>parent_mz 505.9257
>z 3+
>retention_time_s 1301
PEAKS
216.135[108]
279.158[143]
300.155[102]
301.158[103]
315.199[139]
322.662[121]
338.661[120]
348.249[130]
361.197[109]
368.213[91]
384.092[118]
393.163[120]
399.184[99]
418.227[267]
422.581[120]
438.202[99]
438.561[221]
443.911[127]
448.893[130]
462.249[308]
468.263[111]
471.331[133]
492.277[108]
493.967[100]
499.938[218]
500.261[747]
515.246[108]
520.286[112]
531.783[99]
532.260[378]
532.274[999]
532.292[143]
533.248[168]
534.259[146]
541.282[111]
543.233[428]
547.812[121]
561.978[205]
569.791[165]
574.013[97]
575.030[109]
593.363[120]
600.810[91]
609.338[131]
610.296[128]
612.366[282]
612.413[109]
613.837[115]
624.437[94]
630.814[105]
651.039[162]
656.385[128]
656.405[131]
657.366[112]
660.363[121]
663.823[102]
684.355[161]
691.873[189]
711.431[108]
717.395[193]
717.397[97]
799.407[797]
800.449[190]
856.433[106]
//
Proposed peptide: DAIREVDGKNGWR, very high, 98%
Error: -2.4 ppm
Ion assignments:
y2 361.20
y3 418.23
y4 532.26
y5 660.36
b3 300.16
b6 684.36
b7 799.41
y4-NH3 515.25
y12-H2O++ 691.87
prec-NH3+++ 500.26

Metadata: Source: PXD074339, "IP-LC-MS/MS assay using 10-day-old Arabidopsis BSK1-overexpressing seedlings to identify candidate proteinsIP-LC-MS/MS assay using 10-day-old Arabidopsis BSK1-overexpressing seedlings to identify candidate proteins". This one is from Arabidopsis thaliana. Recorded for this sample: material: seedlings; time: 10 days; extract: anti-GFP immunoprecipitation. The digesting enzyme was trypsin. Peptides were fragmented with CID and the spectra were recorded on timsTOF Pro.